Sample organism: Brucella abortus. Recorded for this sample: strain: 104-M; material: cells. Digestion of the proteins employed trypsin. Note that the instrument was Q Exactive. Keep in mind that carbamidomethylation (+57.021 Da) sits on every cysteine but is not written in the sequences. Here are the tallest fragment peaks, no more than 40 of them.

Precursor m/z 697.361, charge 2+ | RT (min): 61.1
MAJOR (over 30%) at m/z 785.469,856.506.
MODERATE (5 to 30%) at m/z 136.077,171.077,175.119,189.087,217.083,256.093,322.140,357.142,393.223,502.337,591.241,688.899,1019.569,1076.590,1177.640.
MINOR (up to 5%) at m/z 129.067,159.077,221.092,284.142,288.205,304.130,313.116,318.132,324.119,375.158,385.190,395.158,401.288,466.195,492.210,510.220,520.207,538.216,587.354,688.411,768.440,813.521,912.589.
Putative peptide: TDTGYAPWTIIR
Confidence: secure, 99%
Lower-ranked matches: none
Mods: none
Molecular formula: C64H96N16O19
Theoretical neutral mass: 1392.7038 Da
Share of listed intensity explained: 84%
Measured neutral mass: 1392.707 Da
Order not fixed by the main ion series: T1-D2
Explained peaks:
175.119,y1
288.205,y2
401.288,y3
502.337,y4
688.411,y5
785.469,y6
856.506,y7
1019.569,y8
1076.590,y9
1177.640,y10
217.083,b2
318.132,b3
538.216,b5
768.440,y6-NH3
357.142,b4-H2O
520.207,b5-H2O
591.241,b6-H2O
189.087,a2
510.220,a5
159.077,internal-TG
221.092,internal-GY
284.142,internal-PW
304.130,internal-TGY-H2O
322.140,internal-TGY
385.190,internal-PWT
136.077,imm(Y)